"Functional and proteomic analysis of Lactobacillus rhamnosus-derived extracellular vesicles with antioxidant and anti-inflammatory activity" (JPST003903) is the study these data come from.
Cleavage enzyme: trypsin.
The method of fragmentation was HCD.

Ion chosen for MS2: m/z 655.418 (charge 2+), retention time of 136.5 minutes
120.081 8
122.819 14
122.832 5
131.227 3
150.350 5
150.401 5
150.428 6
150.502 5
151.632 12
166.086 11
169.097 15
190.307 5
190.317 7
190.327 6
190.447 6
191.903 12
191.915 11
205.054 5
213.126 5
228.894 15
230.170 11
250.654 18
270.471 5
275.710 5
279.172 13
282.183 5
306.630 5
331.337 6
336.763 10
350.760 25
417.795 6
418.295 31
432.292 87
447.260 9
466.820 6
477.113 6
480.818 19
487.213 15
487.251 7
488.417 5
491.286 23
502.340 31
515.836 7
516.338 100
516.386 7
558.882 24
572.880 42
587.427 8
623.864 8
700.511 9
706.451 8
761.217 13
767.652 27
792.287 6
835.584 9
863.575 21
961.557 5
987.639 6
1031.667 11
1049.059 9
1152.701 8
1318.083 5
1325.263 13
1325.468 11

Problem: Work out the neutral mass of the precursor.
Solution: By the relation M = (m/z − 1.00728) × 2, M is 1308.821 Da.

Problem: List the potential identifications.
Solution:
* [TMT6plex]-K[TMT6plex]LYPALF (prob. 0.98)

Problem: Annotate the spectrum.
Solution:
120.08	immonium F
166.09	y1
230.17	tag ion
279.17	y2
282.18	int(PAL)
447.26	y4
480.82	b4^2
516.34	b5^2
572.88	b6^2
587.43	b1
700.51	b2
835.58	a3
863.58	b3
1031.67	b5

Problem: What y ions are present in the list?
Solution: y1, y2 and y4.